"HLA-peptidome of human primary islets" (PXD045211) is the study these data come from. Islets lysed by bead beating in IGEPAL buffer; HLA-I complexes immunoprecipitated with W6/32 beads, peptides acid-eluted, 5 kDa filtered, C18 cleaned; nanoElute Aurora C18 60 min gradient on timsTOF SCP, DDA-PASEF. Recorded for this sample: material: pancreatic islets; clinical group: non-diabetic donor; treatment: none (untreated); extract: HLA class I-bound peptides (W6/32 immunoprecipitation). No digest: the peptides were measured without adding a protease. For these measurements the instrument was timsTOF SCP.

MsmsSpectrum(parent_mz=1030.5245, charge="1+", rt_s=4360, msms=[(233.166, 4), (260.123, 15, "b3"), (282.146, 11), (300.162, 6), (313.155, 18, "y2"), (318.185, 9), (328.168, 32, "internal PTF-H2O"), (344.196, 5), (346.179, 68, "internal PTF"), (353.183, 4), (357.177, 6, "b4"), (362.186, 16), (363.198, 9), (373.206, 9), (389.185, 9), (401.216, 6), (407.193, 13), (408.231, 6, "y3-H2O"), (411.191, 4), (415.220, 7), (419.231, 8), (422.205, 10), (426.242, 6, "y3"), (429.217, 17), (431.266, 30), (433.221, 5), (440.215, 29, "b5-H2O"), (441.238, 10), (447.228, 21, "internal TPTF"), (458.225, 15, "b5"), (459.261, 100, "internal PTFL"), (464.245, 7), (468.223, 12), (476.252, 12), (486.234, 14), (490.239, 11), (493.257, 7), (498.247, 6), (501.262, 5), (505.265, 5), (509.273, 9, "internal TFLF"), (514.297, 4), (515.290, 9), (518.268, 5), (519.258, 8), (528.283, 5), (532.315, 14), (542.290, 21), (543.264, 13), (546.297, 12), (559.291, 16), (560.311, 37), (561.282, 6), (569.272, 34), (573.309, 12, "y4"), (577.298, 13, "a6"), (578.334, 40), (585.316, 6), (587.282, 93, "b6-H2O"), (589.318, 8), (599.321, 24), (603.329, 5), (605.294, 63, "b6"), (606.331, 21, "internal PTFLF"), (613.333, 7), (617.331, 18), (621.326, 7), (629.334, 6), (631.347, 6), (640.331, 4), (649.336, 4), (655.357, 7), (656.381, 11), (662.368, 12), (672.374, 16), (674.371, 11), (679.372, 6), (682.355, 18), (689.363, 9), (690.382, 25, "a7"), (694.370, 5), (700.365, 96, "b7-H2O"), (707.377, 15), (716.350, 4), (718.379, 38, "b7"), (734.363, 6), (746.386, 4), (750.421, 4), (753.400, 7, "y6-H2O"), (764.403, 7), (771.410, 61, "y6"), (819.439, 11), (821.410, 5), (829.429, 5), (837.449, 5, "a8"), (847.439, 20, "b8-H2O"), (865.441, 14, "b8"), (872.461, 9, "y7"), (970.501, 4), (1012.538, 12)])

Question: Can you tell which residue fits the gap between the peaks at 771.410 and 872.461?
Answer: Here the gap is 101.051, a match for threonine (T) with its residue mass of 101.048.

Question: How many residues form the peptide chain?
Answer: 9 residues in total.

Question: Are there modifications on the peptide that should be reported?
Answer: Negative.

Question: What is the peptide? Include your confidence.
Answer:
1. SATPTFLFF - 0.99